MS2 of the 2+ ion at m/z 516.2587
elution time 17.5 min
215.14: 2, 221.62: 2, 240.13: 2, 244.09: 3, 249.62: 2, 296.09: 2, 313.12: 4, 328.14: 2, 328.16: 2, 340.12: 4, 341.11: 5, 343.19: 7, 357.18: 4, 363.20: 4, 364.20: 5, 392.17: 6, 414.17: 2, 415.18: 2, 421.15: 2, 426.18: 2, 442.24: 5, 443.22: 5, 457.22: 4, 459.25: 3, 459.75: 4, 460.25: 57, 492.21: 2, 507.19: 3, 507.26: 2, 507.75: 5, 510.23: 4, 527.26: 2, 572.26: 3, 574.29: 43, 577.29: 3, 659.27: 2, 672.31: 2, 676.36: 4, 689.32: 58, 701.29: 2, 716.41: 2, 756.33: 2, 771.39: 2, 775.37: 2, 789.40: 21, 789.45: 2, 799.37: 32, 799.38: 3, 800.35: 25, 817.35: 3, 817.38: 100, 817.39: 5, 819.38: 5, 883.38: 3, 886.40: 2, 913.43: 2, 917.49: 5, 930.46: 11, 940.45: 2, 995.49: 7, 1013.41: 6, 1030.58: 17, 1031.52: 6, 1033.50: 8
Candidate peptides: {"TLQDNPSTR": "99%"}
Mods: none; Calculated mass: 1030.5043 Da; Precursor error: -1.4 ppm; Matched intensity: 68%; Backbone bonds with an ion: 6 of 8; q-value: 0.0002; Species: Caulobacter vibrioides
Ion assignments:
215.14: 2 "b2", 221.62: 2 "y4-H2O++", 240.13: 2 "?", 244.09: 3 "int. QD", 249.62: 2 "?", 296.09: 2 "?", 313.12: 4 "?", 328.14: 2 "?", 328.16: 2 "?", 340.12: 4 "?", 341.11: 5 "?", 343.19: 7 "b3", 357.18: 4 "int. LQD", 363.20: 4 "y3", 364.20: 5 "?", 392.17: 6 "?", 414.17: 2 "?", 415.18: 2 "?", 421.15: 2 "?", 426.18: 2 "?", 442.24: 5 "y4-H2O", 443.22: 5 "y4-NH3", 457.22: 4 "y8-NH3++", 459.25: 3 "?", 459.75: 4 "?", 460.25: 57 "y4", 492.21: 2 "?", 507.19: 3 "?", 507.26: 2 "prec-H2O++", 507.75: 5 "prec-NH3++", 510.23: 4 "?", 527.26: 2 "?", 572.26: 3 "b5", 574.29: 43 "y5", 577.29: 3 "?", 659.27: 2 "?", 672.31: 2 "?", 676.36: 4 "?", 689.32: 58 "y6", 701.29: 2 "?", 716.41: 2 "?", 756.33: 2 "?", 771.39: 2 "?", 775.37: 2 "?", 789.40: 21 "?", 789.45: 2 "?", 799.37: 32 "y7-H2O", 799.38: 3 "?", 800.35: 25 "y7-NH3", 817.35: 3 "?", 817.38: 100 "y7", 817.39: 5 "?", 819.38: 5 "?", 883.38: 3 "?", 886.40: 2 "?", 913.43: 2 "y8-NH3", 917.49: 5 "?", 930.46: 11 "y8", 940.45: 2 "?", 995.49: 7 "?", 1013.41: 6 "?", 1030.58: 17 "?", 1031.52: 6 "?", 1033.50: 8 "?"

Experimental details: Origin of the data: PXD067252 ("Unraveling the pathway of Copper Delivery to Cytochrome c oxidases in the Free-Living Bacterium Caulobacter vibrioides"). Species: Caulobacter vibrioides NA1000. The peptides result from digestion with trypsin. Instrument of acquisition: timsTOF Pro.